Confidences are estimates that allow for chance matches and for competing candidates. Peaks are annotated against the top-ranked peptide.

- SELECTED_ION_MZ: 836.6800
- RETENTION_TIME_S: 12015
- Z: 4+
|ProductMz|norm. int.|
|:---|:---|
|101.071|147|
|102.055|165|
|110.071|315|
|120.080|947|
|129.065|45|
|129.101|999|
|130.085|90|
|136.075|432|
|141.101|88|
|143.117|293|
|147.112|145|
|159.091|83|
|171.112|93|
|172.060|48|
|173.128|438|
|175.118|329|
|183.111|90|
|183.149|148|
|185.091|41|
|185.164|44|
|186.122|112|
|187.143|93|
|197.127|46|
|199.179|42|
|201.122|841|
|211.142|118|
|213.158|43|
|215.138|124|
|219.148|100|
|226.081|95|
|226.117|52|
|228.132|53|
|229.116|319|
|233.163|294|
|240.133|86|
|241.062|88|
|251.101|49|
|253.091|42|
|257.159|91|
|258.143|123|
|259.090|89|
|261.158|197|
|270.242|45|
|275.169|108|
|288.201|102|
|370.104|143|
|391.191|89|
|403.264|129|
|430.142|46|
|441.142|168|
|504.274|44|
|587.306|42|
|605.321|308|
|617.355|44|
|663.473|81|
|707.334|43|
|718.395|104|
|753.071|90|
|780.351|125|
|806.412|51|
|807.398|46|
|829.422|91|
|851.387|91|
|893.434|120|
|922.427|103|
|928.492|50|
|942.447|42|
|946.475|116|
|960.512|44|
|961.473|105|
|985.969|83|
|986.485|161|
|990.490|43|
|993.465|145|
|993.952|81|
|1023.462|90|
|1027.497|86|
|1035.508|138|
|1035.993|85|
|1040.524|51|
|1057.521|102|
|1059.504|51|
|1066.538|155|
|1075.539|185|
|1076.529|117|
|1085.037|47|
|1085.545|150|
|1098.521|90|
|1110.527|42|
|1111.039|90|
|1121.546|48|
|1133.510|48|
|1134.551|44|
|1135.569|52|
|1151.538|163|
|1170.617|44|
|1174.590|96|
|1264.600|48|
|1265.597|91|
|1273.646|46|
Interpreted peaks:
147.112 y1+ +K
275.169 y2+ +Q
403.264 y3+ +K
605.321 y5+ +SD
718.395 y6+ +L
946.475 y8+ +NN
1075.539 y9+ +E
1174.590 y10+ +V
990.490 y17++
229.116 b2+ +DL
780.351 b7+
851.387 b8+ +A
922.427 b9+ +A
1023.462 b10+ +T
1151.538 b11+ +Q
1264.600 b12+ +L
985.969 b18++
1035.508 b19++ +V
1085.037 b20++ +V
129.101 y1-H2O+
130.085 y1-NH3+
257.159 y2-H2O+
258.143 y2-NH3+
587.306 y5-H2O+
928.492 y8-H2O+
1057.521 y9-H2O+
1273.646 y23-NH3++
1133.510 b11-H2O+
1076.529 b20-NH3++
201.122 a2+
101.071 imm(Q)
102.055 imm(E)
110.071 imm(H)
1085.545 b20++ iso1
1265.597 b12+ iso1
Hits: {"DLIDEGHAATQLVNQLHDVVVENNLSDKQK as its M+1 isotope": 0.90}
Mods: none; Formula: C142H232N42O51; Monoisotopic mass: 3341.6852 Da; Backbone bonds with an ion: 18 of 29; Protein's organism: Homo sapiens; Neutral mass: 3342.691 Da (M+1 peak); Order not shown by the fragments: D1-L2, I3-H7, N14-D18, S26-D27

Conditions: Sample from Homo sapiens. Conditions of this sample: strain: HUVEC (primary human umbilical vein endothelial cells); material: endothelial cells; treatment: interleukin 1-beta; extract: nuclear protein fraction; method: label-free DDA, Q Exactive. Digest: trypsin. The fragmentation method was HCD.